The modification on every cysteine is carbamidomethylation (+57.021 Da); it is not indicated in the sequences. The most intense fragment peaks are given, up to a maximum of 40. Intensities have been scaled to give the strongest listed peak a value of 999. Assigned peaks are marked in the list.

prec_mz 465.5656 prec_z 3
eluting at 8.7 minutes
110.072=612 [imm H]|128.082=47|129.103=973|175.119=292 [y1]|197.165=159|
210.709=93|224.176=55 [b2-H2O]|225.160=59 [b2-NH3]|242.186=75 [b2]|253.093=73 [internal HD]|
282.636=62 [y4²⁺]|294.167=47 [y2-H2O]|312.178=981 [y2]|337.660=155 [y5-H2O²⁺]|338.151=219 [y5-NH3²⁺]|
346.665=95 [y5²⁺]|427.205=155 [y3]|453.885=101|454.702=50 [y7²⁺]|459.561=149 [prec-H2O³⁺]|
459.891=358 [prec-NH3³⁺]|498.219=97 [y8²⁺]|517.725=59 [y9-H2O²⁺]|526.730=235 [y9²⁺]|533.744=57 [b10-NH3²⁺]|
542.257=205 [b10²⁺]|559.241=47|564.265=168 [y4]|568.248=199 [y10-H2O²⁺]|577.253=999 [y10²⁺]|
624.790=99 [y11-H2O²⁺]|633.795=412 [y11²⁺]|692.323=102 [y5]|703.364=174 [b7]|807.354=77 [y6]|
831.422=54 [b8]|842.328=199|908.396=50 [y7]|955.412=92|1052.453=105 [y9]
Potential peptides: {"KLTGSTDQHDHR": 0.99}
Molecular formula: C56H91N21O21 | Calculated mass: 1393.6698 Da | Measured neutral mass: 1393.675 Da | Order not fixed by the main ion series: none

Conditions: organism=Homo sapiens. Experimental condition: strain: U2OS; material: cells; method: Q Exactive HF; fraction: F1. Protein cleavage by trypsin. MS/MS fragmentation: HCD.